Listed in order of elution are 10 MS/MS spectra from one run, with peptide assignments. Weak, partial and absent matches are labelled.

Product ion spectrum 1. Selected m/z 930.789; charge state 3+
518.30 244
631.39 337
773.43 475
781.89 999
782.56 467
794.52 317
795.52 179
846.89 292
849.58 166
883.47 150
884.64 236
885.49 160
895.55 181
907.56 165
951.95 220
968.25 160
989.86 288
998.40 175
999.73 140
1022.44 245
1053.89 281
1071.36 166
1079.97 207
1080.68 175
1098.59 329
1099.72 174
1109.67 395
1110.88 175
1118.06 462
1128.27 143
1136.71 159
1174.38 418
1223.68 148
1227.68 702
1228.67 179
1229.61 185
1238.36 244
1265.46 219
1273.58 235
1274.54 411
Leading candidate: NEAQIQKASQEPNQNSDLYIQNEK isolated at M+1 - moderate; else NEAQIQKASQEPN(+0.98)QNSDLYIQNEK - very weak
Protein: Transcription termination/antitermination protein NusA (nusA, Q4A9A1); Taxon: Mesomycoplasma hyopneumoniae
Peak identities (best match):
781.89 → y13++
1227.68 → b11
1174.38 → y20++
1109.67 → y9
631.39 → y5
1098.59 → b10
794.52 → y6
846.89 → y14++
1053.89 → y18++
1022.44 → y8
1238.36 → y21++
518.30 → y4
884.64 → b16++
1273.58 → y22++
1079.97 → b19++
795.52 → y6 isotope
1228.67 → b11 isotope
998.40 → b18++
1099.72 → b10 isotope
849.58 → y22+++
907.56 → y7
1136.71 → b20++
883.47 → b8
1223.68 → y10

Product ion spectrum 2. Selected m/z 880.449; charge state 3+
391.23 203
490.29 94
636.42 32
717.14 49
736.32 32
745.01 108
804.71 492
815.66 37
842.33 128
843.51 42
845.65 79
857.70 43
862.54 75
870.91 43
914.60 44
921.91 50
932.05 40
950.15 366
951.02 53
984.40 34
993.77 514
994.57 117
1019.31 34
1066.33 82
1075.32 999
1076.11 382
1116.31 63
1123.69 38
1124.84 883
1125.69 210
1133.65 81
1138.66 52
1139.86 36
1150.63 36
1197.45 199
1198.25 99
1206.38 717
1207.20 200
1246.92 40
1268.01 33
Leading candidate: NLYVYSGSEHPHLGQN(+0.98)PEKLEVK - weak; else NLYVYSGSEHPHLGQNPEKLEVK isolated at M+1 - very weak; else NLYVYSGSEHPHLGQ(+0.98)NPEKLEVK - very weak
Protein: Large ribosomal subunit protein uL13 (rplM, Q4A937); Taxon: Mesomycoplasma hyopneumoniae
Peak identities (best match):
1075.32 → y19++
1124.84 → y20++
1206.38 → y21++
993.77 → y18++
804.71 → y21+++
950.15 → y17++
391.23 → b3
1197.45 → b21++ or y21-H2O++
842.33 → y7 or b15++
490.29 → b4
1066.33 → y19-H2O++
921.91 → y16++
1246.92 → b22++
1150.63 → b10
736.32 → y13-H2O++

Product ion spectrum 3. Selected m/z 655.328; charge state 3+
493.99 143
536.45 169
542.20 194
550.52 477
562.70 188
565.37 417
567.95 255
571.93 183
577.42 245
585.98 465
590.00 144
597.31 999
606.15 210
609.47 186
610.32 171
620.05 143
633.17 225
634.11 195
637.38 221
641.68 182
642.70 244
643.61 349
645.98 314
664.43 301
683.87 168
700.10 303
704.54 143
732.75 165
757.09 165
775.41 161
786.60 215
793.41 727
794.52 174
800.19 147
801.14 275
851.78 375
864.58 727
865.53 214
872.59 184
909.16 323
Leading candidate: FNTHDEKNLAEVGDFVK isolated at M+1 - moderate; else FN(+0.98)THDEKNLAEVGDFVK - very weak; else FNTHDEKN(+0.98)LAEVGDFVK - very weak
Protein: Small ribosomal subunit protein uS17 (rpsQ, Q4AAE9); Taxon: Mesomycoplasma hyopneumoniae
Peak identities (best match):
597.31 → b5-H2O
793.41 → y7
864.58 → y8
550.52 → b9++
585.98 → b10++
565.37 → y5
851.78 → y15++
909.16 → b16++
700.10 → b12++
664.43 → y6
801.14 → y14++
865.53 → y8 isotope
872.59 → b7
794.52 → y7 isotope
732.75 → y13++
775.41 → y7-H2O
493.99 → b8++

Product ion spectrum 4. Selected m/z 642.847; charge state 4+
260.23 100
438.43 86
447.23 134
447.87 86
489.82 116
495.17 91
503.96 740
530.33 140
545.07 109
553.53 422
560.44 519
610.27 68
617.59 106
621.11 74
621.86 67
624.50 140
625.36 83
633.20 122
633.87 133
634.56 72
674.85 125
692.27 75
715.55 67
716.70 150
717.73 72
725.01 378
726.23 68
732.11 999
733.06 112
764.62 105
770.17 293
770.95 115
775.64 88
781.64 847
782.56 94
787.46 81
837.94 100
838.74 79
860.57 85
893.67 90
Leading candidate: AHRLTLSNLVNNDPNYKIEDLK isolated at M+1 - strong
Modified residues: none; Theoretical neutral mass: 2566.3503 Da; Protein: Putative P216 surface protein (MHJ_0493, Q4A9J2); Taxon: Mesomycoplasma hyopneumoniae
Peak identities:
732.11 → y12++
781.64 → y13++
503.96 → b9++
560.44 → y9++
553.53 → b10++
725.01 → b13++
674.85 → y11++
617.59 → y5
260.23 → y2
837.94 → y14++
893.67 → b8
787.46 → y20+++
610.27 → b11++

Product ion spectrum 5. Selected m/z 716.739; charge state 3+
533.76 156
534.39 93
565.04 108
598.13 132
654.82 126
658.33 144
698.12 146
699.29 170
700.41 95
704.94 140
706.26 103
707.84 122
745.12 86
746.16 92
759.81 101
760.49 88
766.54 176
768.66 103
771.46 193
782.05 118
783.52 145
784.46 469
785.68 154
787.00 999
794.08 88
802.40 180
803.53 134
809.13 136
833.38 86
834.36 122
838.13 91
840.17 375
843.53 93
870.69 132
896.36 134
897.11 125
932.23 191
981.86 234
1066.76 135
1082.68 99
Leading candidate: SVVAIIENQKPVVLENPNGK - very strong
Modified residues: none; Theoretical neutral mass: 2147.1950 Da; Protein: Chaperone protein DnaK (dnaK, Q4AAR4); Taxon: Mesomycoplasma hyopneumoniae
Peak identities:
840.17 → y15++
981.86 → y18++
771.46 → y7
932.23 → y17++
783.52 → y14++
658.33 → y6
1066.76 → y10
870.69 → y8
1082.68 → b10
746.16 → b14++

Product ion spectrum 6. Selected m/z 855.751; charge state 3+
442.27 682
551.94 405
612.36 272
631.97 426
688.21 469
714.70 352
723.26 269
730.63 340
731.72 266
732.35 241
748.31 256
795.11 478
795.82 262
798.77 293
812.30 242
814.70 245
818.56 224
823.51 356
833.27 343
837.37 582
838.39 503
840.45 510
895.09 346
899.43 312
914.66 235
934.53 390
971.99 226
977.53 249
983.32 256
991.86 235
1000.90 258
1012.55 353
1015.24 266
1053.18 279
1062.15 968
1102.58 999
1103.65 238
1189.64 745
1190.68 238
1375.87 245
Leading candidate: TDNPQNKTAEYISPDDYGIPGIR isolated at M+1 - strong
Modified residues: none; Theoretical neutral mass: 2563.2191 Da; Protein: Lipoprotein (MHP7448_0621, Q4A7A5); Taxon: Mesomycoplasma hyopneumoniae
Peak identities:
1102.58 → y10
1062.15 → b19++
1189.64 → y11
442.27 → y4
688.21 → b12++
631.97 → b11++
551.94 → y10++
833.27 → y15++
899.43 → b8
1053.18 → b19-H2O++
612.36 → y6
1103.65 → y10 isotope
1190.68 → y11 isotope

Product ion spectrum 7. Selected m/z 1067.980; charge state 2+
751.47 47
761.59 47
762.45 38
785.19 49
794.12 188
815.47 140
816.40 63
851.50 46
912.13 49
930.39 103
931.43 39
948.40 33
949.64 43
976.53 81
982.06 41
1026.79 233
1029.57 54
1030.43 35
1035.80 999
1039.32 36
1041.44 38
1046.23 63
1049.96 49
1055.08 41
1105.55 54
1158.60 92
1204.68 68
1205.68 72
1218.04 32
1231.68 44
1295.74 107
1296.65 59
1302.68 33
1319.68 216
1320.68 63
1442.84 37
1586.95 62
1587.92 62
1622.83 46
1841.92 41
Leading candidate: ATLFDGSFHEVDSSEM(+15.99)AFK isolated at M+1 - very strong
Modified residues: oxidation on M16; Theoretical neutral mass: 2132.9361 Da; Protein: Elongation factor G (fusA, Q4AAQ6); Taxon: Mesomycoplasma hyopneumoniae
Peak identities:
1319.68 → b12
794.12 → y14++
815.47 → y7
1295.74 → y11
930.39 → y8
1158.60 → y10
976.53 → b9
1204.68 → b11
816.40 → y7 isotope
1320.68 → b12 isotope
1296.65 → y11 isotope
1029.57 → y9
1105.55 → b10
1622.83 → b15
851.50 → y15++
931.43 → y8 isotope
1442.84 → y12
1030.43 → y9 isotope
1302.68 → b12-NH3

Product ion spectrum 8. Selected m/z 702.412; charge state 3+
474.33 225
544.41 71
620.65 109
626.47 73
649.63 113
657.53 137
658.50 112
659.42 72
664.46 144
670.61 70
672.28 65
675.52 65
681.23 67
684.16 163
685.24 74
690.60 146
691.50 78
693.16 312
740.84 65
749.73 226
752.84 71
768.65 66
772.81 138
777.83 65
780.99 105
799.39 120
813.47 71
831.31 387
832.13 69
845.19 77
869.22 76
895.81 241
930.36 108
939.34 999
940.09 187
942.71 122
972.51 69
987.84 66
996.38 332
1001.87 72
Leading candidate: INSEYLSNKIGIDLGVLKK isolated at M+1 - strong; else INSEYLSN(+0.98)KIGIDLGVLKK - very weak
Modified residues: none; Theoretical neutral mass: 2103.1940 Da; Protein: Putative adhesin like-protein P146 (MHJ_0663, Q4A925); Taxon: Mesomycoplasma hyopneumoniae
Peak identities (best match):
939.34 → y17++
831.31 → y15++
996.38 → y18++
693.16 → y13++
895.81 → y16++
749.73 → y14++
684.16 → y13-H2O++
772.81 → y7 or b14-NH3++
657.53 → y6
942.71 → y9
649.63 → y12++
930.36 → y17-H2O++
780.99 → b14++
544.41 → y5

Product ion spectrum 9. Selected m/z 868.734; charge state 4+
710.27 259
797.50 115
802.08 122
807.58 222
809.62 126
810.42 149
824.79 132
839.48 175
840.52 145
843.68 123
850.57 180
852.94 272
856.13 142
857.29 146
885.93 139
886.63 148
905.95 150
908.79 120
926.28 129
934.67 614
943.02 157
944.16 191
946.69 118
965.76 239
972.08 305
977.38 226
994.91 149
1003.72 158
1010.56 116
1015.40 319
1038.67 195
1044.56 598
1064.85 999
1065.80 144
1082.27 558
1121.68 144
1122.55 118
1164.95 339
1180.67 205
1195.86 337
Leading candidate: INLSNQSVSTVSLPFLGM(+15.99)GKNGPINVELELKR isolated at M+1 - weak; else IN(+0.98)LSNQSVSTVSLPFLGM(+15.99)GKNGPINVELELKR - very weak; else INLSN(+0.98)QSVSTVSLPFLGM(+15.99)GKNGPINVELELKR - very weak; else INLSNQSVSTVSLPFLGM(+15.99)GKN(+0.98)GPINVELELKR - very weak
Peak identities (best match):
1064.85 → y19++
934.67 → y26+++
1044.56 → b10
1082.27 → y30+++
1164.95 → y21++
1015.40 → y28+++
944.16 → b18-H2O++
839.48 → b8-NH3
886.63 → y7
885.93 → y16++

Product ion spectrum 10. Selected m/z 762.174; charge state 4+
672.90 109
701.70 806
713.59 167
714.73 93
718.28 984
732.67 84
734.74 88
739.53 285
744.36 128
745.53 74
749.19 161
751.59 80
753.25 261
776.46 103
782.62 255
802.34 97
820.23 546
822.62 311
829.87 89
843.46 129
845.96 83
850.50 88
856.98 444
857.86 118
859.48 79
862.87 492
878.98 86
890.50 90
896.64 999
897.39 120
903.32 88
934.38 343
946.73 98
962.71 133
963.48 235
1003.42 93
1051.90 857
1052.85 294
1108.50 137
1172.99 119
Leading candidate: TGSLTQLEIPLSFPKMEESLLDNIIKK isolated at M+1 - weak; else TGSLTQLEIPLSFPKMEESLLDN(+0.98)IIKK - weak
Protein: ATP F0F1 synthase subunit alpha (FEF30_02985, A0ABD4SWP4); Taxon: Mesomycoplasma hyopneumoniae
Peak identities (best match):
896.64 → y23+++
1051.90 → y18++
701.70 → b7
820.23 → y21+++
862.87 → y22+++
739.53 → y19+++
1108.50 → y19++
1172.99 → y10 or y20++
946.73 → y16++
1003.42 → y17++
829.87 → y14++
903.32 → y15++

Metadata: The study covers Mesomycoplasma hyopneumoniae J and Mesomycoplasma hyopneumoniae 7448. Experimental condition: strain: 7448; treatment: control (no stress). Proteins were proteolysed with trypsin. Tandem mass spectra were obtained on LTQ Orbitrap Elite by means of CID fragmentation. Fragments were measured at unit resolution, so match them within 0.5 m/z.